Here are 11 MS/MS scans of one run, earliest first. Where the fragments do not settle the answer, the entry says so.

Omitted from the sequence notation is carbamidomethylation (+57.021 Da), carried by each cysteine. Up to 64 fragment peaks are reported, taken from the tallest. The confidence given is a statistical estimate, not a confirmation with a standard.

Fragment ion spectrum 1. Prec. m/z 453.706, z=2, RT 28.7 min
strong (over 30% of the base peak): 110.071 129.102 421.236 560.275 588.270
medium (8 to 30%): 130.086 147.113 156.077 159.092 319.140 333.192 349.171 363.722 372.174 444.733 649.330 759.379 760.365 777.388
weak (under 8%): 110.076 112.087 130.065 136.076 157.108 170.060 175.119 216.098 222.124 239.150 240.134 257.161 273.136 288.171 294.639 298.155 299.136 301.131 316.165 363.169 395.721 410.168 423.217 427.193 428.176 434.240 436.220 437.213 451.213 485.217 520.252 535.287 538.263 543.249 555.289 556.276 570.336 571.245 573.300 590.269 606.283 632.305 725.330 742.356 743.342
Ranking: not identified
Some peaks fit a peptide that may have been co-isolated: KQNTTWK (2+, m/z 453.25): y(1) at 147.113, b(2) at 257.161, y(2) at 333.192, y(3) at 434.240, y(4) at 535.287, b(5) at 573.300, y(5) at 649.330, b(6) at 759.379, y(6) at 777.388

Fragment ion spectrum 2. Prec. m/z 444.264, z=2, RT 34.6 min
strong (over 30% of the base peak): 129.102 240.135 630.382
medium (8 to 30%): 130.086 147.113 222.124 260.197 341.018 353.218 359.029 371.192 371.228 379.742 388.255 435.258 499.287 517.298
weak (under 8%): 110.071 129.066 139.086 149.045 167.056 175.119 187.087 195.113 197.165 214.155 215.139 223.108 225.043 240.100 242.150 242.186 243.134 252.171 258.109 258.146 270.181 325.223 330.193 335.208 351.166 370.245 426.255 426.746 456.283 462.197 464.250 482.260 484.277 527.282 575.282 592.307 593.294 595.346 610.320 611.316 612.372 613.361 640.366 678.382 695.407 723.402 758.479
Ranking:
1. EKLEQIK	secure
Mods: none | Backbone bonds with an ion: 6 of 6
Fragment assignments: y(1)-18 at 129.102, y(5) at 630.382, b(2)-18 at 240.135, y(1) at 147.113, prec-18^2+ at 435.258, y(4) at 517.298, int LEQ at 371.192, b(3) at 371.228, y(1)-17 at 130.086, y(2) at 260.197, y(4)-18 at 499.287, b(3)-18 at 353.218, y(6)^2+ at 379.742, y(3) at 388.255, y(3)-18 at 370.245, b(4)-18 at 482.260, int EQ at 258.109, b(5)-18 at 610.320, int LE at 243.134, int LEQI at 484.277, b(2) at 258.146, y(5)-18 at 612.372, y(6) at 758.479, int EQ-18 at 240.100, y(2)-18 at 242.186, b(6)-18 at 723.402, int QI at 242.150, int QI-28 at 214.155, y(5)-17 at 613.361, int LE-28 at 215.139

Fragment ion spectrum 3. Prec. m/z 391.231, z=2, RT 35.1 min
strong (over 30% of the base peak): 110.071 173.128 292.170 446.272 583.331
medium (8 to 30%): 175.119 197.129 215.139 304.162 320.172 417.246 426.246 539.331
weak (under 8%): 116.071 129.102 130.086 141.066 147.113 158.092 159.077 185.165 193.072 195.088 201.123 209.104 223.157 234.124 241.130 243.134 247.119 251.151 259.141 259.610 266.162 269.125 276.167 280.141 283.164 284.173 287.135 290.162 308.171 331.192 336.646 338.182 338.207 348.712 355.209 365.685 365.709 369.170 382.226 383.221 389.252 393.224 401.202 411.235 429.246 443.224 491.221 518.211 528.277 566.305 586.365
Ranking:
1. ELLAAHK	probable
Mods: none | Backbone bonds with an ion: 5 of 6 | Source protein: Methyltransferase domain-containing protein (GQ588_06965, A0A857DNK1)
Fragment assignments: Imm-H at 110.071, y(4) at 426.246, a(2) at 215.139, y(5) at 539.331, y(1)-18 at 129.102, y(3)-17 at 338.182, y(2) at 284.173, prec-18^2+ at 382.226, y(3) at 355.209, y(1) at 147.113, int AAH at 280.141, y(2)-18 at 266.162, y(1)-17 at 130.086, int LAAH at 393.224, b(2) at 243.134, b(3)-18 at 338.207

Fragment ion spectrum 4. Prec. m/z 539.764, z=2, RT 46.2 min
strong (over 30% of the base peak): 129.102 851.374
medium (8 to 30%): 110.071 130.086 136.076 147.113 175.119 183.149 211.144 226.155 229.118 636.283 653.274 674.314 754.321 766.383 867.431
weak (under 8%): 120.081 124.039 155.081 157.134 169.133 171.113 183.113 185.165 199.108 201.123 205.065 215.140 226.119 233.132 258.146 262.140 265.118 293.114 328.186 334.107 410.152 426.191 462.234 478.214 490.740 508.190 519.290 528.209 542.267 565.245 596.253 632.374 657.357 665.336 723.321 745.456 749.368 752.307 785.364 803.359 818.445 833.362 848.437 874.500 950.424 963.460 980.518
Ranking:
1. KENM[+15.9949]GVQEK	favoured
Fragment assignments: y(1)-18 at 129.102, y(1) at 147.113, y(1)-17 at 130.086, y(8) at 950.424, b(7)-18 at 785.364, b(7) at 803.359, b(2) at 258.146
Likely interfering peptide: IDVIASSEDK (2+, m/z 538.78): b(2) at 229.118, y(2) at 262.140, b(3) at 328.186, y(4) at 478.214, y(5) at 565.245, y(6) at 636.283, y(7) at 749.368, y(8) at 848.437, y(9) at 963.460

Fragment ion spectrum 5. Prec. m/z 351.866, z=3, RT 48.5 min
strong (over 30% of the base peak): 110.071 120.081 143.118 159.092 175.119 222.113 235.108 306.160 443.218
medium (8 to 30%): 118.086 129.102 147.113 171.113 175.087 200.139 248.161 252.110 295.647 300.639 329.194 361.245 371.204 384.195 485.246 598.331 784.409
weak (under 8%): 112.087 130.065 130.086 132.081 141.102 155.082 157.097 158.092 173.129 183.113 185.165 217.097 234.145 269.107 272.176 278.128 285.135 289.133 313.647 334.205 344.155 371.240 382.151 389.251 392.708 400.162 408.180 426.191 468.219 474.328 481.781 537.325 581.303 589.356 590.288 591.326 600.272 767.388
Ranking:
1. VGLWINHSK	favoured
2. VGIWINHSK	outside chance
Fragment assignments (best match): Imm-H at 110.071, Imm-W at 159.092, y(6) at 784.409, a(2) at 129.102, y(5) at 598.331, y(4) at 485.246, y(6)-17^2+ at 384.195, y(1) at 147.113, y(3) at 371.204, y(1)-17 at 130.086, y(6)^2+ at 392.708, y(4)-17 at 468.219, y(2) at 234.145, b(2) at 157.097, y(6)-17 at 767.388, y(5)-17 at 581.303

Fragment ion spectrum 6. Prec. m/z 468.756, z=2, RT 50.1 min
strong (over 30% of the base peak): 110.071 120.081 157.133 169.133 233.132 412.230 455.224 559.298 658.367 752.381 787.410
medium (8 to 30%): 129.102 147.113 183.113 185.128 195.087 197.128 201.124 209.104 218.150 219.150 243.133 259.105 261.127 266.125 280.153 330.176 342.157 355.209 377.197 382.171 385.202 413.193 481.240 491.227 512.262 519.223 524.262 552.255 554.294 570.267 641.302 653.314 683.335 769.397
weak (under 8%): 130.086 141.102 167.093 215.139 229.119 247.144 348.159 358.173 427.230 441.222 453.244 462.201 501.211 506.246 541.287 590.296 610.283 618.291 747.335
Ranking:
1. AIVFETEK	probable
Mods: none | Backbone bonds with an ion: 4 of 7 | Source protein: DNA gyrase subunit B (gyrB, A0A857DEN0)
Fragment assignments: Imm-F at 120.081, a(2) at 157.133, y(6) at 752.381, b(2) at 185.128, y(5) at 653.314, y(1)-18 at 129.102, y(1) at 147.113, y(1)-17 at 130.086, y(4) at 506.246
Likely interfering peptide: M[+15.9949]LSGGGVEVFGHAK (3+, m/z 468.90): y(2) at 218.150, b(2) at 261.127, b(3) at 348.159, y(3) at 355.209, y(4) at 412.230, b(5) at 462.201, b(6) at 519.223, y(5) at 559.298, b(7) at 618.291, y(6) at 658.367, b(8) at 747.335, y(7) at 787.410

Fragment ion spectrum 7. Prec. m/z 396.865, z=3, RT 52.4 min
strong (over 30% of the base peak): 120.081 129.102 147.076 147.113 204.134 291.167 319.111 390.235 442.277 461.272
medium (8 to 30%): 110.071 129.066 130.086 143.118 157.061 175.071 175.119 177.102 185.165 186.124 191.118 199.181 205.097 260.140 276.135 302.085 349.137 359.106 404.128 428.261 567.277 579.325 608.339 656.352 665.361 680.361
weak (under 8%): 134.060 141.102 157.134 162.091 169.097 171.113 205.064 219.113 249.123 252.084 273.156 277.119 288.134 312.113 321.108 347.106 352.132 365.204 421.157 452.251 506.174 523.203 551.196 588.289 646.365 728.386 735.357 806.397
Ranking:
1. IGDPAFFHER	uncertain
Fragment assignments: Imm-F at 120.081, y(1) at 175.119, a(2) at 143.118, Imm-H at 110.071, b(2) at 171.113, y(5) at 735.357, y(6) at 806.397, y(4) at 588.289

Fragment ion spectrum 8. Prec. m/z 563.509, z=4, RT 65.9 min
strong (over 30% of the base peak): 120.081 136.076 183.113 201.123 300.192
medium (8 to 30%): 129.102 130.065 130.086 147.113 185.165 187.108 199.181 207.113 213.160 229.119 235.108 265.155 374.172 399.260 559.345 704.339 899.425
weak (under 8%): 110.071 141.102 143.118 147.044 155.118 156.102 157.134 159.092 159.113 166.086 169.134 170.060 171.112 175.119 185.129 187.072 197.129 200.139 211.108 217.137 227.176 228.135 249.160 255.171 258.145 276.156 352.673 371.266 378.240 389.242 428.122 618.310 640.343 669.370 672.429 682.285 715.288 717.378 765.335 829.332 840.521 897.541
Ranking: unidentified

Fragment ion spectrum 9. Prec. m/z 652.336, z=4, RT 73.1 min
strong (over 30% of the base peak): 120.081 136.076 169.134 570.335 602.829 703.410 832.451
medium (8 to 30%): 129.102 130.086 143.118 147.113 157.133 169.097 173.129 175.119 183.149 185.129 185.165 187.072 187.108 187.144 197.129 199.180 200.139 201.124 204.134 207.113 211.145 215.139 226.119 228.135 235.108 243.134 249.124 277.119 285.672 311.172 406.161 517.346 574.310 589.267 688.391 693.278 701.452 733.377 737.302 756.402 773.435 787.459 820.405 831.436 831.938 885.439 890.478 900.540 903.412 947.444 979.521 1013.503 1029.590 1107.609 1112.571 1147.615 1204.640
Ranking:
1. YATGFSAATALAQQIVQEGEPAVQR	probable
Mods: none | Backbone bonds with an ion: 7 of 24 | Source protein: Oligopeptidase F (pepF, A0A857DHE3)
Fragment assignments: Imm-F at 120.081, y(5) at 570.335, Imm-Y at 136.076, y(7) at 756.402, y(5)^2+ at 285.672, y(1) at 175.119, y(9) at 1013.503, y(8) at 885.439, b(2) at 235.108, y(10) at 1112.571, a(2) at 207.113

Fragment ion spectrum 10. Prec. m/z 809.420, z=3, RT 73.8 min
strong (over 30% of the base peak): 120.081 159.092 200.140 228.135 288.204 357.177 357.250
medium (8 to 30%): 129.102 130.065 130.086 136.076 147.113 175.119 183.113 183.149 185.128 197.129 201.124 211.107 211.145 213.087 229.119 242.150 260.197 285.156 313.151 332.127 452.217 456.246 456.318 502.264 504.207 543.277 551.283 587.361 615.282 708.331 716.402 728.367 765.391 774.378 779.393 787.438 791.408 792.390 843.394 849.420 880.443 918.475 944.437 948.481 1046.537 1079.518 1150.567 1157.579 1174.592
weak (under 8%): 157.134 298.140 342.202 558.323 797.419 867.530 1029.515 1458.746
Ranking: unassigned

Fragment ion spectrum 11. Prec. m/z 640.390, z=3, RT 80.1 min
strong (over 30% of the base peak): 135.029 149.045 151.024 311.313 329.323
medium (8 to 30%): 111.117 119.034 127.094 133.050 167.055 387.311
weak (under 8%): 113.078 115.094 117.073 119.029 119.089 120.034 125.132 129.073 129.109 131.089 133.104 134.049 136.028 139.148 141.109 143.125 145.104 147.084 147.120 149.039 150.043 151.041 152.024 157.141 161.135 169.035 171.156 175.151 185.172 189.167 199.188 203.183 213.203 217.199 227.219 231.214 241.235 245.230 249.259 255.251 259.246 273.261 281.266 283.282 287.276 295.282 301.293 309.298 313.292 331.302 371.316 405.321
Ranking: no reliable match

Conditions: The material is from Dehalobacter restrictus. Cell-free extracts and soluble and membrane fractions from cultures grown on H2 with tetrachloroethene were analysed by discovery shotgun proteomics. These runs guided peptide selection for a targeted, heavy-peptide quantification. Proteolytic enzyme: trypsin. These are HCD spectra acquired on Orbitrap Exploris 480.